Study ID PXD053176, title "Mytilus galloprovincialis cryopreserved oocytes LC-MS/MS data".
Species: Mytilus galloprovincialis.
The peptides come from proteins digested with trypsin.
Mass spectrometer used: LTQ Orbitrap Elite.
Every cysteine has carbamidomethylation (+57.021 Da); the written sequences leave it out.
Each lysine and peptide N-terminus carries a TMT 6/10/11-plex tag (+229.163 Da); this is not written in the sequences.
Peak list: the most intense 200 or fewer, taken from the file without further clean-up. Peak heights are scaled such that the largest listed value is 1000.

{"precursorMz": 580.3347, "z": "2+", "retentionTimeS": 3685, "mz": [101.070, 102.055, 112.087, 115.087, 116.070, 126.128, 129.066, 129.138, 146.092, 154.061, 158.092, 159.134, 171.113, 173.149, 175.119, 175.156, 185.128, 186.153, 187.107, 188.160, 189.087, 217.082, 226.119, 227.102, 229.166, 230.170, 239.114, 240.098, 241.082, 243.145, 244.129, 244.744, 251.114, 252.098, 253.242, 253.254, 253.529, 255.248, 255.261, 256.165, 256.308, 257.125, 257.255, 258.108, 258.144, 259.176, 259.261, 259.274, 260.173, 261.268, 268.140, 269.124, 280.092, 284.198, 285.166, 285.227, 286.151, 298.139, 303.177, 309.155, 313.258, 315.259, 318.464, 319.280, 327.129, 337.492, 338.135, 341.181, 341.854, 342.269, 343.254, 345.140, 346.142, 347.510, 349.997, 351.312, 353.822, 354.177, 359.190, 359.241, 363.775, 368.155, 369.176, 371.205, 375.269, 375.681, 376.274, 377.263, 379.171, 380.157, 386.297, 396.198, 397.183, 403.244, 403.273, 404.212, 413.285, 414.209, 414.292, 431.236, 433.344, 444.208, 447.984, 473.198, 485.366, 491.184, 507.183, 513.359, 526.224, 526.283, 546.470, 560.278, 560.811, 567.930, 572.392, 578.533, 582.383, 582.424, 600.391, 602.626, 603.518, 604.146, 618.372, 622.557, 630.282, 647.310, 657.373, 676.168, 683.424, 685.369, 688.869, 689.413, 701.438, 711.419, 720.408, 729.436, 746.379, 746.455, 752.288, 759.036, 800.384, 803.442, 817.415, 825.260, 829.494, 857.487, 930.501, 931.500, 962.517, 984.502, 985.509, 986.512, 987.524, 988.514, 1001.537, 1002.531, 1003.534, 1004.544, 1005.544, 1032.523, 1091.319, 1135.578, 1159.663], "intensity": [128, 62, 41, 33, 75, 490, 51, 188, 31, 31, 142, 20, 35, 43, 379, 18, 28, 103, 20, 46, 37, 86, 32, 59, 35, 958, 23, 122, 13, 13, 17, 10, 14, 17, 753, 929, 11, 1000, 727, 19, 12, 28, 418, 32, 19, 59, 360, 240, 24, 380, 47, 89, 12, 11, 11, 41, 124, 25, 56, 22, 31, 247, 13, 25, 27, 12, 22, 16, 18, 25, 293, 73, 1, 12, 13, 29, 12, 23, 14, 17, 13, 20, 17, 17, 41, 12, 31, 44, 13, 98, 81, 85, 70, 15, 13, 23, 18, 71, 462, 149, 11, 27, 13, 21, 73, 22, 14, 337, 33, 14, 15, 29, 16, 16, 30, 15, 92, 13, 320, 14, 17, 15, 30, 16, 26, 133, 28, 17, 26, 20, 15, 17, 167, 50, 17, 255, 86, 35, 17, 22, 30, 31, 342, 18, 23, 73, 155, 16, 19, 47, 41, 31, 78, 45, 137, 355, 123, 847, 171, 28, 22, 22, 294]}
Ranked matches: {"LAVSEQQR": "99%"}
Modified residues: only the fixed ones; Bond coverage: 7 of 7; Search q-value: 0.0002; Measured neutral mass: 1158.655 Da; Order not shown by the fragments: none
Ions assigned:
intact tag	230.170
tag reporter	126.128
b2	414.292
y1	175.119
y7	817.415
b3	513.359
b4	600.391
parent	1159.663
b1	343.254
b5	729.436
a1	315.259
tag reporter	129.138
a5	701.438
y3	431.236
y1-NH3	158.092
y5	647.310
Imm-Q	101.070
y2-NH3	286.151
b4-H2O	582.383
y6	746.379
a2	386.297
internal SEQ	345.140
b6	857.487
a3	485.366
y3-NH3	414.209
Imm-E	102.055
y2	303.177
b5-H2O	711.419
Imm-R-NH3	112.087
y7-NH3	800.384
a4	572.392
y4	560.278
internal VSEQ	444.208
internal SEQ-H2O	327.129
y5-NH3	630.282
a6	829.494
internal SEQQ	473.198
internal AVS	258.144
y2-H2O	285.166
internal SEQ M+1	346.142